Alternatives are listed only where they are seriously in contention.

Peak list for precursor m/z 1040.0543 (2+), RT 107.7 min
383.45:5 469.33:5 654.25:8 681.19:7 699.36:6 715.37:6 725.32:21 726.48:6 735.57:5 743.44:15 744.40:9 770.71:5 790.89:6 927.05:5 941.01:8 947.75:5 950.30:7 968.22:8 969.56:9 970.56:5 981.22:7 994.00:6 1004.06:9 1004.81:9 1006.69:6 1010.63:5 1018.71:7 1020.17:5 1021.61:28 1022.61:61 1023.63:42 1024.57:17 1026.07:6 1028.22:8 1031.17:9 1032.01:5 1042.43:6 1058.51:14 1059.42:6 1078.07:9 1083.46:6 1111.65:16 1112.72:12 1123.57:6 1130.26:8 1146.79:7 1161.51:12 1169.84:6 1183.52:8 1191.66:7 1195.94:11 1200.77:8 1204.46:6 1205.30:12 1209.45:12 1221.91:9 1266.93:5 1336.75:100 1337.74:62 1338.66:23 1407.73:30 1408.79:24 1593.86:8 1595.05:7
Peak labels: 1111.65 is y11, 1336.75 is y13, 1407.73 is y14, 1593.86 is y15, 941.01 is y17++, 743.44 is b6, 968.22 is b8, 654.25 is b5-H2O, 725.32 is b6-H2O, 950.30 is b8-H2O, 715.37 is a6, 1031.17 is precursor-H2O++, 726.48 is b6-H2O iso1, 744.40 is b6 iso1, 1112.72 is y11 iso1, 1337.74 is y13 iso1, 1408.79 is y14 iso1, 1595.05 is y15 iso1
Ranked matches:
- PTWTWAPQPEATALLGAIR, 90%
Modifications: none | Molecular formula: C97H147N25O26 | Calculated mass: 2078.0949 Da | Intensity explained: 43% | Cleavages seen: 5 of 18 | Neutral mass: 2078.094 Da

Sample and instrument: Digested with trypsin. Precursors were fragmented using CID; instrument: LTQ Orbitrap Velos. Low-resolution MS/MS; allow 0.5 m/z on fragment masses.